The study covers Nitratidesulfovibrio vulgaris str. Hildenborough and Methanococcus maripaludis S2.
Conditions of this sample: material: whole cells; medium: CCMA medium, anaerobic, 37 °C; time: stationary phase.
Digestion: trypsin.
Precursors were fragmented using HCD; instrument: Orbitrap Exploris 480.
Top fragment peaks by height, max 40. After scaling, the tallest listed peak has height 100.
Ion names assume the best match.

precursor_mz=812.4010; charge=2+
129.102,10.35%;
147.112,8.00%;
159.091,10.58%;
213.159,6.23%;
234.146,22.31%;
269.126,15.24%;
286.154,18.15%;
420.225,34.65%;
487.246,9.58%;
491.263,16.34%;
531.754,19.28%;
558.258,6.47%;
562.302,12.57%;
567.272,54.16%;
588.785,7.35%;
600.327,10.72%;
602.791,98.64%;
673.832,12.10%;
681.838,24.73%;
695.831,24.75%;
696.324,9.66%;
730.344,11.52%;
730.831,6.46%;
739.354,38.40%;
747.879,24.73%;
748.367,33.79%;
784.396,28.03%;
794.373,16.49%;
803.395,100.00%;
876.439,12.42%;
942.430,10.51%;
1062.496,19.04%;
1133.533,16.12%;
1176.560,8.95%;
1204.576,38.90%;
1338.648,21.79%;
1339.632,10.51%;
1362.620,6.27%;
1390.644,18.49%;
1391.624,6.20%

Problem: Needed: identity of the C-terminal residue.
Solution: Lysine, i.e. K.

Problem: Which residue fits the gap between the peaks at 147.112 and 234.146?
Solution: The distance between the peaks is 87.034, which fits the residue mass of serine (S), 87.032.

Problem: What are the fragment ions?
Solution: 147.112 y1 +K; 234.146 y2 +S; 420.225 y3 +W; 491.263 y4 +A; 562.302 y5 +A; 748.367 y7 +GE; 1338.648 y13; 747.879 y14++ +R; 286.154 b2 +ER; 876.439 b8; 1062.496 b10 +GE; 531.754 b10++; 1133.533 b11 +A; 567.272 b11++; 1204.576 b12 +A; 602.791 b12++; 1390.644 b13 +W; 695.831 b13++; 739.354 b14++ +S; 129.102 y1-H2O; 730.344 y7-H2O; 269.126 b2-NH3; 558.258 b11-H2O++; 730.831 b14-NH3++; 803.395 parent-H2O++; 159.091 imm. W

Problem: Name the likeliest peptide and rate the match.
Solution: ERPAVEGHGEAAWSK, probability 99%

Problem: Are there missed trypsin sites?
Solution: No, none.

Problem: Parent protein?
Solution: Peptidoglycan-associated lipoprotein (pal, Q726K3, Nitratidesulfovibrio vulgaris), residues 143 to 157.